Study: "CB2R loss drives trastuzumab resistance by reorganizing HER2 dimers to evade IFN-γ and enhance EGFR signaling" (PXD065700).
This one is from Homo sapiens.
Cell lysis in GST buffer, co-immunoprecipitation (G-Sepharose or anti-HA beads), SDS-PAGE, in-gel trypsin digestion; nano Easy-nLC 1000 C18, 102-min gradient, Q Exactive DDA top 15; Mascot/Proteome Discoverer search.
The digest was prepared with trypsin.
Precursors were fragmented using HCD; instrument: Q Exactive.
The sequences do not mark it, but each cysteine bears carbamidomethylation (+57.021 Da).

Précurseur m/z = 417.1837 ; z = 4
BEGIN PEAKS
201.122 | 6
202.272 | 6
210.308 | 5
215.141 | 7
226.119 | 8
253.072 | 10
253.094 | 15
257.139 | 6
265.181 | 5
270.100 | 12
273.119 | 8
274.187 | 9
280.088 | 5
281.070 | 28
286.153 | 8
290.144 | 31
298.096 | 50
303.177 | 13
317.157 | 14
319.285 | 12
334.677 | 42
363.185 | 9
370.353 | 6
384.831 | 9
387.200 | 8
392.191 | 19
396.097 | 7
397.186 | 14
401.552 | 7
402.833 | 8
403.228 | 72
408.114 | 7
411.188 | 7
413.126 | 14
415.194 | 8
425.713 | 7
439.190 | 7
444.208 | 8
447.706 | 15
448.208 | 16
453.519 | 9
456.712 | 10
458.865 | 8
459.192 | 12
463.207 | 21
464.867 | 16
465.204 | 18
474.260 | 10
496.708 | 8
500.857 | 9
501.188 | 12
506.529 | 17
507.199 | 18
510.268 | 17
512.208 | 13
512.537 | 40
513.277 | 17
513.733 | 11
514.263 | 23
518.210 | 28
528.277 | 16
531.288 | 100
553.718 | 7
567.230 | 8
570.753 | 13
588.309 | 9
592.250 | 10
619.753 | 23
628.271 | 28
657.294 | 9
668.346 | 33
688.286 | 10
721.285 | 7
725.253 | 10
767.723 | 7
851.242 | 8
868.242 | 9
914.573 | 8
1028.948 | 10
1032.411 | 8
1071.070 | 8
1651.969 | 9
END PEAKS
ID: LCHDNNEDHQLDR, probability 99%
PTMs: only the fixed ones
Molecular formula: C65H100N24O26S
Matched intensity: 52%
Organism: Homo sapiens
Precursor neutral mass: 1664.706 Da
Order not shown by the fragments: D12-R13
Assignments: 290.144 y2, 403.228 y3, 531.288 y4, 668.346 y5, 334.677 y5++, 392.191 y6++, 456.712 y7++, 513.733 y8++, 570.753 y9++, 628.271 y10++, 464.867 y11+++, 518.210 y12+++, 273.119 y2-NH3, 513.277 y4-H2O, 514.263 y4-NH3, 257.139 y4-H2O++, 447.706 y7-H2O++, 619.753 y10-NH3++, 688.286 y11-NH3++, 253.094 internal HD, 270.100 internal CH-CO, 298.096 internal CH, 413.126 internal CHD, 448.208 y7-H2O++ isotope, 465.204 y11+++ isotope